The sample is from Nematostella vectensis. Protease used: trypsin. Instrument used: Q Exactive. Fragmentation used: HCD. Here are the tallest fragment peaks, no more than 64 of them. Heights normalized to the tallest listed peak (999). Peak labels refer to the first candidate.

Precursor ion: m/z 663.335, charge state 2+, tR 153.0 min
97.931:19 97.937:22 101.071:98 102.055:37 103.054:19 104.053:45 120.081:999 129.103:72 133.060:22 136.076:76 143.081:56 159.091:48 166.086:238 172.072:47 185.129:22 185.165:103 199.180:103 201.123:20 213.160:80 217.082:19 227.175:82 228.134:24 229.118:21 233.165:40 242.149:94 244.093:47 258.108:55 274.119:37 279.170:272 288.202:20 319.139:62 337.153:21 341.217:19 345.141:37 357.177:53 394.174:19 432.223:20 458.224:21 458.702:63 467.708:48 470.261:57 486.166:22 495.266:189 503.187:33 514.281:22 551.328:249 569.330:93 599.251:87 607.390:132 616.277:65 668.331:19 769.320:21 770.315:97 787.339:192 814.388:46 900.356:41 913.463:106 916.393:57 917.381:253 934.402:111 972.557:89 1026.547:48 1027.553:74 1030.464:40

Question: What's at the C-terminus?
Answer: Phenylalanine, symbol F.

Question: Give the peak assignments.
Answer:
- y1+ +F, 166.086
- y2+ +L, 279.170
- b4+, 503.187
- b5+ +I, 616.277
- b7+ +GN, 787.339
- b8+ +F, 934.402
- b4-NH3+, 486.166
- b5-NH3+, 599.251
- b7-H2O+, 769.320
- b7-NH3+, 770.315
- b8-H2O+, 916.393
- b8-NH3+, 917.381
- b9-NH3+, 1030.464
- a1+, 101.071
- internal-GN, 172.072
- internal-LL-CO, 199.180
- internal-LL, 227.175
- internal-NI, 228.134
- internal-EN, 244.093
- internal-GNF, 319.139
- internal-ENI, 357.177
- internal-IGNF, 432.223
- immonium E, 102.055
- immonium M, 104.053
- immonium F, 120.081

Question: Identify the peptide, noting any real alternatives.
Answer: QMENIGNFLLF [0.99]

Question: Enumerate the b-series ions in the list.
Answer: b4, b5, b7 and b8.

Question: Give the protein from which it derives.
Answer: Calponin-homology (CH) domain-containing protein (NEMVEDRAFT_v1g203296, A7RWQ9), residues 84 to 94.

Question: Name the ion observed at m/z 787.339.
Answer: m/z 787.339 is labelled b7+, which refers to the first 7 residues (QMENIGN), charge 1+.

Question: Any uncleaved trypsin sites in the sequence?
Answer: No missed sites.